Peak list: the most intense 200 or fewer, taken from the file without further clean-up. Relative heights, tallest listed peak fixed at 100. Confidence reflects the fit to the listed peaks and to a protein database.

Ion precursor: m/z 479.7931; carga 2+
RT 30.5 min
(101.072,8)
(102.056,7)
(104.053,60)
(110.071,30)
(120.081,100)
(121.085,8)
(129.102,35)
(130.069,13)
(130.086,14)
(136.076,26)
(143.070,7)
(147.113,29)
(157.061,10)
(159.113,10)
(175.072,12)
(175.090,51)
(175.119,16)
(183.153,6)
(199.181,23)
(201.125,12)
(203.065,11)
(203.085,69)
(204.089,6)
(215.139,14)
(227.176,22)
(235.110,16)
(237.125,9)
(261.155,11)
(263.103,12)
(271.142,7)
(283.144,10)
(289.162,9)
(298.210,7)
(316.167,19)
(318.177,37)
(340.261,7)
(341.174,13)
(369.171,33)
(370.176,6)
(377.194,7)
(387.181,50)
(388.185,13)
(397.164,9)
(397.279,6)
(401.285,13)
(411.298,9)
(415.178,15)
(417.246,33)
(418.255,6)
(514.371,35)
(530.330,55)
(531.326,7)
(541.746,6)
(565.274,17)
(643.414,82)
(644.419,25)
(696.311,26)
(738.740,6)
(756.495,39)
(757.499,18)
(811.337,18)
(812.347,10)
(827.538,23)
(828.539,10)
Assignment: MALVIQVGK (confidence 0.90)
Modified residues: none | Chemical formula: C43H79N11O11S | Monoisotopic mass: 957.5681 Da | Precursor mass error: +3.7 ppm | Explained intensity: 37% | Cleavages seen: 4 of 8 | Neutral mass: 957.572 Da | Residues whose order the peaks leave open: V4-G8
Fragment assignments: y6 = 643.414, b2 = 203.085, imm M = 104.053, a2 = 175.090, y7 = 756.495, y1-H2O = 129.102, y1 = 147.113, y6 13C = 644.419, y8 = 827.538, b3 = 316.167, y7 13C = 757.499, y1-NH3 = 130.086, y8 13C = 828.539, imm Q = 101.072, b2 13C = 204.089, internal ALVI = 397.279

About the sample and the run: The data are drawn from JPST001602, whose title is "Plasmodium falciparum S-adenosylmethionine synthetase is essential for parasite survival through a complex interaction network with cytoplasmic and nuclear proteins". The sample: organism: Plasmodium falciparum; strain: NF54; extract: streptavidin pull-down of biotinylated proteins; method: nanoLC-MS/MS Orbitrap Exploris 480 DDA positive mode. The proteins had been digested by trypsin. Fragmentation technique: HCD.